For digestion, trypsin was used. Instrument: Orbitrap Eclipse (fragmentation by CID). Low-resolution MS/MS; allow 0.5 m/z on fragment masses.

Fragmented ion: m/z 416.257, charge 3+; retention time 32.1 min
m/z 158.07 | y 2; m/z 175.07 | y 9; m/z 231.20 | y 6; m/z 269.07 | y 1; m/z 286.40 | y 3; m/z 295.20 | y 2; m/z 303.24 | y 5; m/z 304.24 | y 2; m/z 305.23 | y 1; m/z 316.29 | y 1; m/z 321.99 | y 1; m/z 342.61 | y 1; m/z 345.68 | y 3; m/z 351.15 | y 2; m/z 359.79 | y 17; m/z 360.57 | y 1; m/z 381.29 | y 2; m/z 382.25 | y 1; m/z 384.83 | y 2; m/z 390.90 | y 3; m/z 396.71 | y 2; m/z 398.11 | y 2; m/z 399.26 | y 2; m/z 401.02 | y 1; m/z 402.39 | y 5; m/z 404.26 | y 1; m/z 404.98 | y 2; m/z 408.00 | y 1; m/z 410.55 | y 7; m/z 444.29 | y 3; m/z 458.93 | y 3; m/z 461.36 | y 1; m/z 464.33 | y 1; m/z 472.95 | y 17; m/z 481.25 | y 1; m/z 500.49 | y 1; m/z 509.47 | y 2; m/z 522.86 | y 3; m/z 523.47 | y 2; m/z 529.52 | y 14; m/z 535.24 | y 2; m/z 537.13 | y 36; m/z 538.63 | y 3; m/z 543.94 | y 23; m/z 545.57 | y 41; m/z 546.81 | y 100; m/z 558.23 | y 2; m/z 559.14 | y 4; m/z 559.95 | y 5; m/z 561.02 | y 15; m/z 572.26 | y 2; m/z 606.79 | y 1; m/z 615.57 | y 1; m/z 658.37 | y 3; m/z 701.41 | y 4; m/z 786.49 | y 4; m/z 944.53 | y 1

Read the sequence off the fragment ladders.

The precursor sits at m/z 416.257 with charge 3+, so the neutral mass is 1245.749 Da.

For the y series, read from the C-terminus and start from water plus a proton (19.018):
y1 175.07: +156.05 = R
y2 303.24: +128.17 = Q
y4 529.52: +226.28 = possibly E + P, or L/I + L/I
y5 658.37: +128.85 = E
y6 786.49: +128.12 = Q
Delta (MH+ - last y): 460.27 = R with the terminal +304.21

Combined: (+304.21)-RQE{226.28}QR. These steps give only the mass of each gap.

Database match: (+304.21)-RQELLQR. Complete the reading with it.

226.28 Da is LL, whose residues add up to 226.168.
Whole peptide: calculated 1245.748 Da, measured 1245.749.

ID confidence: 0.98
Ions assigned: 175.07 [y1], 303.24 [y2], 529.52 [y4], 658.37 [y5], 786.49 [y6], 231.20 [b1^2], 359.79 [b3^2], 472.95 [b5^2], 537.13 [b6^2], 399.26 [y3-17], 384.83 [y6-18^2], 701.41 [b3-17], 410.55 [precursor-18^3]